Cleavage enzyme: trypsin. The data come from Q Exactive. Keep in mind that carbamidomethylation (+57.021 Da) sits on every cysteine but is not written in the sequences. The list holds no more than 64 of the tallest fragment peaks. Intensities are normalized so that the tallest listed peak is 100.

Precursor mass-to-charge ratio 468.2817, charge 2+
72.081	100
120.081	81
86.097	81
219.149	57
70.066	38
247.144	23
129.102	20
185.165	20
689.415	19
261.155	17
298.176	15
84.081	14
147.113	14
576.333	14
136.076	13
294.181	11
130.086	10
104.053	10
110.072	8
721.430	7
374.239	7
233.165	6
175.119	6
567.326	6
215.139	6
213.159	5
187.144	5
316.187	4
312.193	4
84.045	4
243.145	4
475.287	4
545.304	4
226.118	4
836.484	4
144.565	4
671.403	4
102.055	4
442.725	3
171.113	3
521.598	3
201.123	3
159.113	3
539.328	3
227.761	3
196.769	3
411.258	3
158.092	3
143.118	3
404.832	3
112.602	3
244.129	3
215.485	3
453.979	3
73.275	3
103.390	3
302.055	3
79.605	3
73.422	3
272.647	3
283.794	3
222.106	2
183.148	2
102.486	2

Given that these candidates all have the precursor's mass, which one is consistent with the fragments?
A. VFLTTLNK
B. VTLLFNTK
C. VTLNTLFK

A, VFLTTLNK.

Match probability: 99%
Ions assigned:
72.081: imm. V
84.081: imm. K-NH3
86.097: imm. L/I
120.081: imm. F
129.102: y1-H2O
130.086: y1-NH3
147.113: y1
187.144: LT-CO internal
215.139: LT internal
219.149: a2
243.145: y2-H2O
244.129: y2-NH3
247.144: b2
261.155: y2
298.176: LTT-H2O internal
316.187: LTT internal
374.239: y3
475.287: y4
576.333: y5
671.403: y6-H2O
689.415: y6
836.484: y7